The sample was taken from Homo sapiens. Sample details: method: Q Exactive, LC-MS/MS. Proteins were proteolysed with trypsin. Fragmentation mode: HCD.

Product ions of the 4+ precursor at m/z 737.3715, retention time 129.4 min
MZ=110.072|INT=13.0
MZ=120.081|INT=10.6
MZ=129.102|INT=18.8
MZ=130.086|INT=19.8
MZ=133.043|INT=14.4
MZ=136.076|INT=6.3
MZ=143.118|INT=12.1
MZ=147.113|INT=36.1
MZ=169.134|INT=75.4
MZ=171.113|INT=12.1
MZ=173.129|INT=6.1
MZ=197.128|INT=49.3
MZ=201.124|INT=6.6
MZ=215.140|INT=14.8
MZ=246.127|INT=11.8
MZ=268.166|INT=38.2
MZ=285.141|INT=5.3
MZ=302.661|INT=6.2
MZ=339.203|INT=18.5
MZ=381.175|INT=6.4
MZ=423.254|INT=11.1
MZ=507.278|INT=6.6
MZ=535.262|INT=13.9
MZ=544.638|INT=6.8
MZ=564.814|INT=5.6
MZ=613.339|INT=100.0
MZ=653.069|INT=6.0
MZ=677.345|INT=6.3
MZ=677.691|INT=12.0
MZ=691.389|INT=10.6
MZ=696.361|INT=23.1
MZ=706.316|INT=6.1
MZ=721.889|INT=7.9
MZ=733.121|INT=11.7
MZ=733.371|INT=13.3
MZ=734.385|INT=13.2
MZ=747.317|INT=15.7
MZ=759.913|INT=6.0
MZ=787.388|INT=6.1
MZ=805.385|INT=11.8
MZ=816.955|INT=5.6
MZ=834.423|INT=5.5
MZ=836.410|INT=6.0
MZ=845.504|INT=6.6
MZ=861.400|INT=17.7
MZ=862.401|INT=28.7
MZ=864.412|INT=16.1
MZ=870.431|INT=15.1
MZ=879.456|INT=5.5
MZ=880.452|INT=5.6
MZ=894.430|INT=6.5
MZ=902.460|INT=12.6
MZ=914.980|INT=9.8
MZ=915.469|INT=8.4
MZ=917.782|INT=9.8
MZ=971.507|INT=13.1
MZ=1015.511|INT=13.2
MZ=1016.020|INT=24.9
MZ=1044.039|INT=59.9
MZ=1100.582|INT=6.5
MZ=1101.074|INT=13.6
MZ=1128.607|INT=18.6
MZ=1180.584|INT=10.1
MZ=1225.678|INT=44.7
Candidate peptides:
  PVAATM[Oxidation]C[Carbamidomethyl]IGPEGDLHGVPPGEC[Carbamidomethyl]AVRLVK (0.99)
PTMs: oxidation on M6, carbamidomethylation on C7 and carbamidomethylation on C22
Formula: C126H208N36O39S3
Calculated mass: 2945.4562 Da
Error: +0.3 ppm
Cleavages seen: 15 of 27
Residues whose order the peaks leave open: P1-V2, P10-D13, G16-V17, P19-E21, C22-V27
Marked peaks: 110.07 imm H, 129.10 y1-H2O, 130.09 y1-NH3, 133.04 imm C(cam), 143.12 internal VA-CO, 147.11 y1, 169.13 a2, 171.11 internal VA, 197.13 b2, 268.17 b3, 339.20 b4, 381.18 internal PPGE, 423.25 y7(2+), 507.28 y9-H2O(2+), 544.64 y15(3+), 564.81 y10(2+), 613.34 y11(2+), 677.35 y19(3+), 691.39 y13(2+), 696.36 y20(3+), 733.12 precursor-NH3(4+), 733.37 precursor-NH3(4+) isotope, 747.32 b7, 759.91 y14(2+), 836.41 y23(3+), 845.50 y7, 861.40 b17(2+), 1044.04 y20(2+), 1100.58 y21(2+), 1101.07 y21(2+) isotope, 1128.61 y10, 1180.58 y22(2+), 1225.68 y11